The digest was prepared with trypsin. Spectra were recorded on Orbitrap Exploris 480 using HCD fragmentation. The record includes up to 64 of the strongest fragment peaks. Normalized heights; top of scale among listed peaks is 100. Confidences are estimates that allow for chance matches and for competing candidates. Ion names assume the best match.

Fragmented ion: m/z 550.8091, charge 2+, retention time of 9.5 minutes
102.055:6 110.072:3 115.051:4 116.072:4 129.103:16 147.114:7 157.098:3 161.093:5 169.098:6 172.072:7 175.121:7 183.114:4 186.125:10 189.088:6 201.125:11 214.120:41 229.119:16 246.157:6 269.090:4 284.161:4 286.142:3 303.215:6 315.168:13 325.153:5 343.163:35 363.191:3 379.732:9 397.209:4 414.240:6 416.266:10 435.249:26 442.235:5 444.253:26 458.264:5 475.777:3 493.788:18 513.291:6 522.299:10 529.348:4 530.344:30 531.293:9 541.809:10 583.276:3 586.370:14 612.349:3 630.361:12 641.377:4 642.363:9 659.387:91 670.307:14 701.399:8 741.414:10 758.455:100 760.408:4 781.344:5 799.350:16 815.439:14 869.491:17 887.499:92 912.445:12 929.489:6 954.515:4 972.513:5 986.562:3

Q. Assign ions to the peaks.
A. y1 +K (147.114); y2 +R (303.215); y4 +NL (530.344); y5 +E (659.387); y6 +V (758.455); y6^2 (379.732); y7 +E (887.499); y7^2 (444.253); y8 +V (986.562); y8^2 (493.788); y9^2 +G (522.299); b2 +GG (115.051); b3 +V (214.120); b4 +E (343.163); b5 +V (442.235); y1-H2O (129.103); y5-H2O (641.377); y5-NH3 (642.363); y7-H2O (869.491); y7-H2O^2 (435.249); y9-H2O^2 (513.291); b4-H2O (325.153); a3 (186.125); a4 (315.168); a5 (414.240); precursor-H2O^2 (541.809); GV internal (157.098); VE-CO internal (201.125); VE internal (229.119); GVE internal (286.142); E immonium (102.055)

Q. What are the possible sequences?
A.
  GGVEVENLRK, probability 99%
Likely co-fragmented peptide: GNNGGDGLAVAR/2 at m/z 550.78, with b2 (172.072); y1 (175.121); y2 (246.157); y4 (416.266); y5 (529.348); y6 (586.370); y7 (701.399); y9 (815.439); y10 (929.489)